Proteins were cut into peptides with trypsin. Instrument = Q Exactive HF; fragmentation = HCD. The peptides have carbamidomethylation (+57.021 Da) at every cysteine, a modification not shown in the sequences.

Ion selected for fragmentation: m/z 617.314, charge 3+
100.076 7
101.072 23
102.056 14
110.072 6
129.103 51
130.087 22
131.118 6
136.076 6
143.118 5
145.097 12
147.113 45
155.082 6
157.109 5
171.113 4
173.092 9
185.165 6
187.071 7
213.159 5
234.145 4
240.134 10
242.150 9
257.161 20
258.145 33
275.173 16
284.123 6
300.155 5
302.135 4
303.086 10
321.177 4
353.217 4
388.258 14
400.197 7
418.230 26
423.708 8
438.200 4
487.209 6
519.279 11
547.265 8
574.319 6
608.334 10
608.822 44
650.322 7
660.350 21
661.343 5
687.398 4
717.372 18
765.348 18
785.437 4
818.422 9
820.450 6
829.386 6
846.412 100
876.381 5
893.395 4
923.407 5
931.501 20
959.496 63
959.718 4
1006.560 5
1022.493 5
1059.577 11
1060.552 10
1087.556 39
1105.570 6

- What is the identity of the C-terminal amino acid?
  It is lysine (K).

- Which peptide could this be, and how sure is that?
    ATELKLEATQDMTPSSK (prob. 99%)

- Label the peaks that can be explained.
  101.072	Imm-Q
102.056	Imm-E
129.103	y1-H2O
130.087	y1-NH3
145.097	a2
147.113	y1
155.082	b2-H2O
173.092	b2
234.145	y2
284.123	b3-H2O
302.135	b3
321.177	y3
418.230	y4
438.200	y8-H2O(2+)
519.279	y5
650.322	y6
765.348	y7
785.437	b7
876.381	y8-NH3
893.395	y8

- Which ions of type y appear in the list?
  y1, y2, y3, y4, y5, y6, y7 and y8.